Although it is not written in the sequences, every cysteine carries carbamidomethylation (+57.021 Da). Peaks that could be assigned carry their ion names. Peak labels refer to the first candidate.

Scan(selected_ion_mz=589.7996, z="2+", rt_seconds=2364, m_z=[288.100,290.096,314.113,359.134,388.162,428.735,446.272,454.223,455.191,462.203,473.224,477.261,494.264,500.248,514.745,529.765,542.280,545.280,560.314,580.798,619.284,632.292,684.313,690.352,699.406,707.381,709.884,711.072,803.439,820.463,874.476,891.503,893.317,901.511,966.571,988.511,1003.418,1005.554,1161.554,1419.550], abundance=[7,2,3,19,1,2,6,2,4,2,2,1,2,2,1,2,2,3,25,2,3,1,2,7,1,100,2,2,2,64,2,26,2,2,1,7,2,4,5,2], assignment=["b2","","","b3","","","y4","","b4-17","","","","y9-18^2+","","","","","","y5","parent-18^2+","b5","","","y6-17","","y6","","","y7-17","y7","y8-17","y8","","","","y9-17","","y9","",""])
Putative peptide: [Acetyl]-MNALFNSALR, firm, 99%
Theoretical neutral mass: 1177.5914 Da; Precursor error: -5.7 ppm; Explained intensity: 86%; Source protein: Protein transport protein BOS1 (PDIGIT_LOCUS289, A0A9W4U328); Protein positions: 1-10; Species: Periconia digitata; Precursor neutral mass: 1177.585 Da

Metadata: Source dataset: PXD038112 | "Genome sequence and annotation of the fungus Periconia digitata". Sample origin: Periconia digitata. Conditions of this sample: strain: Y3 (CNCM I-4278); material: mycelium. Proteolytic enzyme: trypsin. Instrument for these spectra: timsTOF Pro.